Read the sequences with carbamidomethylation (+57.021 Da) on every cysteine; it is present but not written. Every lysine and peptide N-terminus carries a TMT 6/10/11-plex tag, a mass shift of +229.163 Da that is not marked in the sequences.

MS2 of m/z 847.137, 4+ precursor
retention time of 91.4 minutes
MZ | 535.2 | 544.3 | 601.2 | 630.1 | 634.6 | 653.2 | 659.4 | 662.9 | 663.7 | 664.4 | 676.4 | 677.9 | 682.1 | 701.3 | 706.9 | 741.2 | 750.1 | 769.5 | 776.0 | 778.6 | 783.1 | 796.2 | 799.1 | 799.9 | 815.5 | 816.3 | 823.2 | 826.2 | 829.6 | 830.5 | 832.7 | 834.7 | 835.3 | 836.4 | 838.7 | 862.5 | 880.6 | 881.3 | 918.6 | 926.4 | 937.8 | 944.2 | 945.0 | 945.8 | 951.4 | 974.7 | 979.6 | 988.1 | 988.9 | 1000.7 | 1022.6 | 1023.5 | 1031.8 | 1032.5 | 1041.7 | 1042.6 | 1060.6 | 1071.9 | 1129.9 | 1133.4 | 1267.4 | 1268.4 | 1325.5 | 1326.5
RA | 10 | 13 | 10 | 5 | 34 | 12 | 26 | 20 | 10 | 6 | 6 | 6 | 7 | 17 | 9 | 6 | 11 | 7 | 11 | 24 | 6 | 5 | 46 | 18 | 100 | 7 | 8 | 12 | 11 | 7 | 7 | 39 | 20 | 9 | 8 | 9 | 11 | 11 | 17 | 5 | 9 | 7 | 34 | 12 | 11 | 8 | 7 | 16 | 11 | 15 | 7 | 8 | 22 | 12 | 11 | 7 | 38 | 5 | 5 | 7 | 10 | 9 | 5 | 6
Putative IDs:
1) IVQQYHPSNNGEYQSSGPEDDFESCLR [0.90]
Modified residues: only the fixed ones
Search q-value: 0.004
Protein: AP-1 complex-associated regulatory protein (AP1AR, Q63HQ0)
Protein positions: 133-159
Protein's organism: Homo sapiens
Residues whose order the peaks leave open: I1-E12, P18-E19, D21-F22, S24-R27
Assigned peaks:
535.2 → y4
664.4 → y5
926.4 → y7
1041.7 → y8
1267.4 → y10
634.6 → y10^2
662.9 → y11^2
750.1 → y13^2
799.1 → b12^2
880.6 → b13^2
988.1 → b15^2
1031.8 → b16^2
1022.6 → b16-18^2
1042.6 → y8 iso1
1268.4 → y10 iso1

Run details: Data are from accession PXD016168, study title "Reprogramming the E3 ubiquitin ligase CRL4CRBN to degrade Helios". Sample origin: Homo sapiens. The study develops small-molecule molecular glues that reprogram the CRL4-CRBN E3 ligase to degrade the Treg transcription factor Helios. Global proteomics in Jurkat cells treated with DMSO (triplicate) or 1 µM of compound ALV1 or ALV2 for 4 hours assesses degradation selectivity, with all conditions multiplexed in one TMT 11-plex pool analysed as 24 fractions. Sample details: run type: fraction series; strain: Jurkat; material: cells; health: T-cell acute lymphoblastic leukemia cell line; time: 4 hours; tmt channels: vehicle (DMSO) x3, ALV1 1 µM, ALV2 1 µM; fraction: 1. Digested with trypsin. The instrument was Orbitrap Fusion Lumos, and the fragmentation method was CID. Fragments were measured at unit resolution, so match them within 0.5 m/z.